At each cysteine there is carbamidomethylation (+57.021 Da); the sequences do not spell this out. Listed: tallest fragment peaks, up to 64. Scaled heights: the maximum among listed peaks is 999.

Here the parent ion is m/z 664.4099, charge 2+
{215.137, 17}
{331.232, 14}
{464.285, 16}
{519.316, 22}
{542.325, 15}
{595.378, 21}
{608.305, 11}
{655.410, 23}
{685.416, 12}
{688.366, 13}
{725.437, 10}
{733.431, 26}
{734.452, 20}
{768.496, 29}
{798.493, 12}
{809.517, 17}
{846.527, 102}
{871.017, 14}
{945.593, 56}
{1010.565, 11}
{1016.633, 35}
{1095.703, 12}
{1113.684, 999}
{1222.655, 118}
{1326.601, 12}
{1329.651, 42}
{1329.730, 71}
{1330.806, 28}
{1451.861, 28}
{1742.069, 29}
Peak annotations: 331.232 -> y3; 519.316 -> y5; 846.527 -> y7; 945.593 -> y8; 1016.633 -> y9; 1113.684 -> y10; 215.137 -> b2; 595.378 -> b6; 809.517 -> b7; 464.285 -> b5-H2O; 655.410 -> precursor-H2O^2
Candidate: TLPAVLK(+86.04)STALK [0.90]
Modified residues: hydroxyisobutyrylation on K7 | Calculated monoisotopic mass: 1326.8123 Da | Mass error: -5.3 ppm | Share of listed intensity explained: 72% | Bonds covered: 7 of 11 | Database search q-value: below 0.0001 | From protein: Pyrethroid hydrolase Ces2e (Ces2e, Q8BK48) | Location: 367-378 | Protein's organism: Mus musculus | Stretches of unproven order: T1-L2, S8-T9, A10-K12

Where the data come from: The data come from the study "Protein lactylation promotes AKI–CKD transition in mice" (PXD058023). Species of origin: Mus musculus. Experimental condition: material: kidney. Proteins were cut into peptides with trypsin. Run on timsTOF Pro. Multiply charged fragments may be listed at their singly charged m/z, since the data were charge-deconvoluted.